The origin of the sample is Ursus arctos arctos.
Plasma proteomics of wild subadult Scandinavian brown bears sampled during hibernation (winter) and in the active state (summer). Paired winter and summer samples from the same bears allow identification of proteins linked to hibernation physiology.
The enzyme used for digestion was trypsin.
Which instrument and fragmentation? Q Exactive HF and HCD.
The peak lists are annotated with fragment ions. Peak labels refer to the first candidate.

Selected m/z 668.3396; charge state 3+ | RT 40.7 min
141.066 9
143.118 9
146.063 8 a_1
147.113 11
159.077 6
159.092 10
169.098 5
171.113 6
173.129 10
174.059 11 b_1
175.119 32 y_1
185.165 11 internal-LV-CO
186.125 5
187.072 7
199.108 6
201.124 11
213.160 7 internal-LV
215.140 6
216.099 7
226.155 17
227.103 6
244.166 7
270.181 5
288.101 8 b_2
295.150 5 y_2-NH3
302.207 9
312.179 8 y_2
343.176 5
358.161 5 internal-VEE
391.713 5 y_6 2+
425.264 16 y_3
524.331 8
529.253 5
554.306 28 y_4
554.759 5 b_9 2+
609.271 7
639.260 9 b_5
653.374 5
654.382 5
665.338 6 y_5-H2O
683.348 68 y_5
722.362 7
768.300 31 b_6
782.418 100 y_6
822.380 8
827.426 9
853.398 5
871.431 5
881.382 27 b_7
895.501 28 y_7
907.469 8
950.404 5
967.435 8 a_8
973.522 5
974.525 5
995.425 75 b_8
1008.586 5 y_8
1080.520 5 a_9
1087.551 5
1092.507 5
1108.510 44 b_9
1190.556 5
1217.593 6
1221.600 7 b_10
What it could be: {"(+42.01)-MNVDHEINLLVEEIHR": 0.99}
Modifications: acetylation on the N-terminus; Calculated mass: 2001.9942 Da; Precursor error: +1.4 ppm; Cleavages seen: 13 of 15; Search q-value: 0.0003; Observed mass: 2001.997 Da